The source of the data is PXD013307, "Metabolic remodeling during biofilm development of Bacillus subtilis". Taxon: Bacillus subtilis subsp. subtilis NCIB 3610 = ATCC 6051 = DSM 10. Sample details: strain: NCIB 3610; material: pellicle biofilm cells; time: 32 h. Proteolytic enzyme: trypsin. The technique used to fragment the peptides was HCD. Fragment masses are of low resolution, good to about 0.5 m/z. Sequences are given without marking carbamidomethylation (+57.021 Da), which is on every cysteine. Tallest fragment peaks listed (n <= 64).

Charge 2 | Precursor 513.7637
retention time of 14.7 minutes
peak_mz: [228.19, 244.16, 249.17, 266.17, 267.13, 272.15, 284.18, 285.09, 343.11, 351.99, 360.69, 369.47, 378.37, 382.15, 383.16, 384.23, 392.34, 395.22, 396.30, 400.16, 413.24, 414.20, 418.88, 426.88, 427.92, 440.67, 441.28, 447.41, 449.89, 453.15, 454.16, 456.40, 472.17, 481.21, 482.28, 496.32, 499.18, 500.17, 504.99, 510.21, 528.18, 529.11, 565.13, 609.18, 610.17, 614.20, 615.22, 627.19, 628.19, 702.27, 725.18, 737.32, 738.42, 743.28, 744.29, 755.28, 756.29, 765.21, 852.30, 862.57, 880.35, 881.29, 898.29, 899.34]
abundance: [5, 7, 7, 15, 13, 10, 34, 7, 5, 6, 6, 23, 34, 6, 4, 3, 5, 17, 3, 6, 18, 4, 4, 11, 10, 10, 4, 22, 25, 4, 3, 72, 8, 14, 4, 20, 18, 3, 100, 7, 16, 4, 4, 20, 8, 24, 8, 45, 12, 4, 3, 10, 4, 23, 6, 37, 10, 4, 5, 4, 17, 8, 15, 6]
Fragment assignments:
- 284.18: y2 +HK
- 413.24: y3 +E
- 528.18: y4 +D
- 627.19: y5 +V
- 755.28: y6 +K
- 378.37: y6(2+)
- 456.40: y8(2+) +GV
- 272.15: b3 +DGV
- 400.16: b4 +K
- 499.18: b5 +V
- 614.20: b6 +D
- 743.28: b7 +E
- 880.35: b8 +H
- 440.67: b8(2+)
- 266.17: y2-H2O
- 395.22: y3-H2O
- 510.21: y4-H2O
- 737.32: y6-H2O
- 382.15: b4-H2O
- 481.21: b5-H2O
- 725.18: b7-H2O
- 244.16: a3
- 504.99: precursor-H2O(2+)
- 396.30: y3-H2O M+1
- 414.20: y3 M+1
- 500.17: b5 M+1
- 529.11: y4 M+1
- 615.22: b6 M+1
- 628.19: y5 M+1
- 738.42: y6-H2O M+1
- 744.29: b7 M+1
- 756.29: y6 M+1
- 881.29: b8 M+1
ID: DGVKVDEHK
Certainty: 99%
Theoretical neutral mass: 1025.5142 Da
Backbone bonds with an ion: 7 of 8
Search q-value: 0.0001
Source protein: Iron-sulfur cluster assembly protein SufD (sufD, O32165)
Residues: 137-145
Precursor neutral mass: 1025.513 Da